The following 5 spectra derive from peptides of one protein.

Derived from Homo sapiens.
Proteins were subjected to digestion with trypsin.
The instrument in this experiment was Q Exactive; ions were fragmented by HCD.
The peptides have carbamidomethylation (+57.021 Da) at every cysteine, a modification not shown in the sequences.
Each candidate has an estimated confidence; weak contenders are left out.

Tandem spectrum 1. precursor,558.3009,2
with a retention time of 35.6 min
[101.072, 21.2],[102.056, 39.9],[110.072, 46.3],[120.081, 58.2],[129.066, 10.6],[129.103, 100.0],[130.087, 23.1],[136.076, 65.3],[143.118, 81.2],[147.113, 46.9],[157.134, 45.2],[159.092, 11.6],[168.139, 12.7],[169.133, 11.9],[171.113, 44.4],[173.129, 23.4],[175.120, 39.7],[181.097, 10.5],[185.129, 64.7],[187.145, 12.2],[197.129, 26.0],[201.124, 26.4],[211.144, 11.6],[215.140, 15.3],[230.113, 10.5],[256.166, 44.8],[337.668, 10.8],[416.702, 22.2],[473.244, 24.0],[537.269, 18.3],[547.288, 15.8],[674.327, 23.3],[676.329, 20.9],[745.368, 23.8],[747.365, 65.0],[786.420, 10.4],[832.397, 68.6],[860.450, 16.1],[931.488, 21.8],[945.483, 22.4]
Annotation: {"147.113": "y1 +K", "537.269": "y4 +DQF", "674.327": "y5 +H", "337.668": "y5(2+)", "745.368": "y6 +A", "832.397": "y7 +S", "416.702": "y7(2+)", "945.483": "y8 +I", "473.244": "y8(2+)", "171.113": "b2 +GL", "129.103": "y1-18", "130.087": "y1-17", "143.118": "a2", "173.129": "internal-IS-28", "201.124": "internal-IS", "101.072": "immonium Q", "110.072": "immonium H", "120.081": "immonium F"}
Best hit: GLISAHDQFK
Estimated confidence: 99%
Close rivals: none in contention

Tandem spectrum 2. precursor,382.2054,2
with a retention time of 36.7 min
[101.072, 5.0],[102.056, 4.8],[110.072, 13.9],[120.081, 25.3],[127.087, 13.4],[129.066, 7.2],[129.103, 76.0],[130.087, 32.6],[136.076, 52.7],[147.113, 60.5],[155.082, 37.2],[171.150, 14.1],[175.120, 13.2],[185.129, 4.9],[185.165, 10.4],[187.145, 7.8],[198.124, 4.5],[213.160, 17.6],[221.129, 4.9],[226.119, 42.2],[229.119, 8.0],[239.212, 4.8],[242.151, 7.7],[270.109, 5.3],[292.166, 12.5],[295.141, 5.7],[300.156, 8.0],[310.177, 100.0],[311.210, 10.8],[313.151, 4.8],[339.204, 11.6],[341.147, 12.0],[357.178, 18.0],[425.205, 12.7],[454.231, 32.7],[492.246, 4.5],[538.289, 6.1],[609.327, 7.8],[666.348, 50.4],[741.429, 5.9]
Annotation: {"147.113": "y1 +K", "310.177": "y2 +Y", "425.205": "y3 +D", "538.289": "y4 +L", "609.327": "y5 +A", "666.348": "y6 +G", "155.082": "b2 +PG", "226.119": "b3 +A", "339.204": "b4 +L", "454.231": "b5 +D", "129.103": "y1-18", "130.087": "y1-17", "292.166": "y2-18", "127.087": "a2", "198.124": "a3", "311.210": "a4", "101.072": "internal-GA-28", "129.066": "internal-GA", "185.129": "internal-AL", "229.119": "internal-LD", "242.151": "internal-GAL", "300.156": "internal-ALD", "357.178": "internal-GALD", "136.076": "immonium Y"}
Best hit: PGALDYK
Estimated confidence: 99%
Close rivals: none in contention

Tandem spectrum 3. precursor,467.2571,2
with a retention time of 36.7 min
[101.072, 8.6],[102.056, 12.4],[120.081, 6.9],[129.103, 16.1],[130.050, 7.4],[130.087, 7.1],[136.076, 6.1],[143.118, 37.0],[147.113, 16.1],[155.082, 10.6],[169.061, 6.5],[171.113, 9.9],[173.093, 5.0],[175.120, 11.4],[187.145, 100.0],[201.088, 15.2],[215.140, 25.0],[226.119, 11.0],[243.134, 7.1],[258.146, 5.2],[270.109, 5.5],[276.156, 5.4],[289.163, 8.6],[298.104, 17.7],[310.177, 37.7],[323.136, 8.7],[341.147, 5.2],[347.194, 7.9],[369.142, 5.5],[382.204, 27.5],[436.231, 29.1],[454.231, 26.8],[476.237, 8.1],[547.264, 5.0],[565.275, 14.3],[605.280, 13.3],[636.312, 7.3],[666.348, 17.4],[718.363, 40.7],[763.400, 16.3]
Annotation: {"147.113": "y1 +K", "310.177": "y2 +Y", "666.348": "y6", "763.400": "y7 +P", "382.204": "y7(2+)", "171.113": "b2 +AV", "129.103": "y1-18", "130.087": "y1-17", "143.118": "a2", "226.119": "internal-PGA", "454.231": "internal-PGALD", "136.076": "immonium Y"}
Best hit: AVPGALDYK
Estimated confidence: 98%
Close rivals: none in contention

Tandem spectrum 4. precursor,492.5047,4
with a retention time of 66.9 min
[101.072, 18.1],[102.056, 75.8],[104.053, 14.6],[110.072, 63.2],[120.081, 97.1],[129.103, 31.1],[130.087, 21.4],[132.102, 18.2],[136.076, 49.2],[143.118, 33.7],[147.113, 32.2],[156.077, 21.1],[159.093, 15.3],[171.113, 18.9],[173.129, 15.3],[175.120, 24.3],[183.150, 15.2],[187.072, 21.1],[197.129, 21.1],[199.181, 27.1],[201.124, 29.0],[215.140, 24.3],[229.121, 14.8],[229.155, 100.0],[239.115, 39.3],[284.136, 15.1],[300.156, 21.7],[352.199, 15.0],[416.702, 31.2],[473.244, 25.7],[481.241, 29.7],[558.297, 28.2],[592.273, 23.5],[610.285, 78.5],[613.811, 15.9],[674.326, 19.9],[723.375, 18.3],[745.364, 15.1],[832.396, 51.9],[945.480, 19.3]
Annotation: {"147.113": "y1 +K", "674.326": "y5", "745.364": "y6 +A", "832.396": "y7 +S", "416.702": "y7(2+)", "945.480": "y8 +I", "473.244": "y8(2+)", "558.297": "y10(2+) +GL", "239.115": "b2 +HT", "352.199": "b3 +I", "481.241": "b4 +E", "610.285": "b5 +E", "723.375": "b6 +I", "129.103": "y1-18", "130.087": "y1-17", "613.811": "y11-18(2+)", "592.273": "b5-18", "143.118": "internal-GL-28", "171.113": "internal-GL", "173.129": "internal-IS-28", "187.072": "internal-EG", "197.129": "internal-TI-18", "201.124": "internal-IS", "215.140": "internal-TI", "300.156": "internal-IEG", "101.072": "immonium Q", "102.056": "immonium E", "110.072": "immonium H", "120.081": "immonium F"}
Best hit: HTIEEIEGLISAHDQFK
Estimated confidence: 99%
Close rivals: none in contention

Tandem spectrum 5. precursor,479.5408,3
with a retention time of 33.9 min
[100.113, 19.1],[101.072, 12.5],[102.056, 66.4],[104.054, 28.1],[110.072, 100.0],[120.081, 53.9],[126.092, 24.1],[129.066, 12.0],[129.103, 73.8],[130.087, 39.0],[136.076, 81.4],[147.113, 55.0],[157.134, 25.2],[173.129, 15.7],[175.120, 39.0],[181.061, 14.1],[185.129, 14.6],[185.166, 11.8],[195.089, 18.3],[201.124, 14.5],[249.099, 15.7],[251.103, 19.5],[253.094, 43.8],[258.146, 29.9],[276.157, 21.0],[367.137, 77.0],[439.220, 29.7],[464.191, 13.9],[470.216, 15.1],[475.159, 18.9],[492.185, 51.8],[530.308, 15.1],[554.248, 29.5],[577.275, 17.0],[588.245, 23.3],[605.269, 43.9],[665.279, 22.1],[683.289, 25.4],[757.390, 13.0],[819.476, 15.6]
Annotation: {"147.113": "y1 +K", "276.157": "y2 +E", "439.220": "y3 +Y", "554.248": "y4 +D", "683.289": "y5 +E", "129.103": "y1-18", "130.087": "y1-17", "258.146": "y2-18", "665.279": "y5-18", "492.185": "b4-18", "605.269": "b5-18", "102.056": "a1", "104.054": "immonium M", "110.072": "immonium H", "136.076": "immonium Y"}
Best hit: ENEHLMEDYEK
Estimated confidence: 99%
Close rivals: none in contention

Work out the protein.
Alpha-actinin-4 (ACTN4, O43707).

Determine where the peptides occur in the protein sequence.
ENEHLMEDYEK (290-300), HTIEEIEGLISAHDQFK (558-574), GLISAHDQFK (565-574), AVPGALDYK (891-899), PGALDYK (893-899).

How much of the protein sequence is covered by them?
37/911 residues (4%).